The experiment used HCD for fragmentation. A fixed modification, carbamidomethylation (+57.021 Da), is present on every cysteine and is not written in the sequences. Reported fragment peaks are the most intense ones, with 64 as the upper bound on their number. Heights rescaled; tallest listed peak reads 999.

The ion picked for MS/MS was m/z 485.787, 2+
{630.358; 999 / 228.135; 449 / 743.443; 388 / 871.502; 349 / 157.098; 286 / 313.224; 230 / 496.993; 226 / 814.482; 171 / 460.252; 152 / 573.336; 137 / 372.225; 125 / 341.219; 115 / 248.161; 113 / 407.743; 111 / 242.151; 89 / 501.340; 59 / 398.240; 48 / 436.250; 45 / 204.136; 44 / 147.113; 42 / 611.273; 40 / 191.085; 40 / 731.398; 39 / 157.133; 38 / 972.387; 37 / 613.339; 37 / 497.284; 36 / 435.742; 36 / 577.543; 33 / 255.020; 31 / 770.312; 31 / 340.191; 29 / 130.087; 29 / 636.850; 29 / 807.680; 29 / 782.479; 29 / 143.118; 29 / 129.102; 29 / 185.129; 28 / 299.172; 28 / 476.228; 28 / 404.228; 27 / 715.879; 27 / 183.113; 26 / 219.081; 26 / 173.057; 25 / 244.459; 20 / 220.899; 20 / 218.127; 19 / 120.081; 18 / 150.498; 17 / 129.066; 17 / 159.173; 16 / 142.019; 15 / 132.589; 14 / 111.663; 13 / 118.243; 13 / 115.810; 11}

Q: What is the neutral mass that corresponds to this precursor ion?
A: 969.559 Da, calculated as (m/z − 1.00728) × 2.

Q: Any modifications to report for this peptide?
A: No.

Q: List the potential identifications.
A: {"VGALGLQQGK": "almost certain, 99%"}

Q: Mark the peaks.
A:
y6: 630.36
b3: 228.14
y7: 743.44
y9: 871.50
b2: 157.10
a4: 313.22
y8: 814.48
y4: 460.25
y5: 573.34
y7^2: 372.23
b4: 341.22
y8^2: 407.74
int. LQ: 242.15
b5: 398.24
y9^2: 436.25
y2: 204.14
y1: 147.11
int. AL-CO: 157.13
y1-NH3: 130.09
a2: 129.10
int. AL: 185.13
int. GLQ: 299.17
int. GA: 129.07

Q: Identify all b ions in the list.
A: b2, b3, b4 and b5.

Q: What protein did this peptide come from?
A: Myosin light chain kinase 3 (MYLK3, Q32MK0), residues 440 to 449.

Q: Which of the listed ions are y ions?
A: y1, y2, y4, y5, y6, y7, y8 and y9.